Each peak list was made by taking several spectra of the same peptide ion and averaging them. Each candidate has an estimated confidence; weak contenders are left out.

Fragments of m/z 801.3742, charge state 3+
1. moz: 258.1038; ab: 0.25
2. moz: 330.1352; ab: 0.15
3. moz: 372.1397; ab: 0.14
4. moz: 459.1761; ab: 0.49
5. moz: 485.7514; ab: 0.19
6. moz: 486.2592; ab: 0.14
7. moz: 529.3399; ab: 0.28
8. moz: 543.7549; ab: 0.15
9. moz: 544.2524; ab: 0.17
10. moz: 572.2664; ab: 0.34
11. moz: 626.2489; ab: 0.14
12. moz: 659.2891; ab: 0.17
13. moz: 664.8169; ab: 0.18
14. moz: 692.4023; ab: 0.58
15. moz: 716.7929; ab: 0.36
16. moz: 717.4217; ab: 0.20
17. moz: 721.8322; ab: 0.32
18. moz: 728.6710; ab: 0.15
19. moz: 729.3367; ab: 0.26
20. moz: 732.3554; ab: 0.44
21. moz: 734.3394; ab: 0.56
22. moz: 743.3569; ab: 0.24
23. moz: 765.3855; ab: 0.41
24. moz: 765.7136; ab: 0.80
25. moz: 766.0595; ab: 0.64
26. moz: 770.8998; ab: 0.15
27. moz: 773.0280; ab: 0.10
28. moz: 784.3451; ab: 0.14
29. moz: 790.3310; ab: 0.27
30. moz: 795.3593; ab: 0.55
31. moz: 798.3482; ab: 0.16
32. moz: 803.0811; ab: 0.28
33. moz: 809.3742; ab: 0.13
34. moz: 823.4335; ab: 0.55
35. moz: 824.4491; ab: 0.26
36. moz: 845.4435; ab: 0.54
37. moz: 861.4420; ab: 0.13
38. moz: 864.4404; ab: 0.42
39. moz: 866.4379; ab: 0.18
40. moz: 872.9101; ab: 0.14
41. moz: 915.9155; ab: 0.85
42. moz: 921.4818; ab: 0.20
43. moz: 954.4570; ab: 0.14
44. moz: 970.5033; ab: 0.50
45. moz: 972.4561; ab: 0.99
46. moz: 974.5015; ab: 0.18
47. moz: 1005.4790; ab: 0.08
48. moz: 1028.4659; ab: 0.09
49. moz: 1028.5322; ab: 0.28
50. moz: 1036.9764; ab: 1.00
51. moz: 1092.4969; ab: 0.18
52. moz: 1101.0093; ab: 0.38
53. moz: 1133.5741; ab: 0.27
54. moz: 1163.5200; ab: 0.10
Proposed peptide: SNQELSEEHSQYFMYQILR [near certain]
Modifications: none | Formula: C105H156N28O35S | Intensity explained: 57% | Bond coverage: 11 of 18 | Stretches of unproven order: S1-N2, H9-Q11, Q16-R19
Ions assigned:
* 258.10 = int. QE
* 330.14 = b3
* 459.18 = b4
* 485.75 = y7++
* 486.26 = y7++ 13C
* 529.34 = y4
* 572.27 = b5
* 626.25 = b11-H2O++
* 659.29 = b6
* 692.40 = y5
* 716.79 = b12++
* 734.34 = y11-H2O++
* 743.36 = y11++
* 790.33 = b13++
* 795.36 = p-H2O+++
* 823.43 = y6
* 824.45 = y6 13C
* 915.92 = y14++
* 970.50 = y7
* 972.46 = y15++
* 1028.47 = y16-NH3++
* 1036.98 = y16++
* 1092.50 = y17-NH3++
* 1101.01 = y17++
* 1133.57 = y8

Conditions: The sample material stems from Zea mays. Fragmented by CID.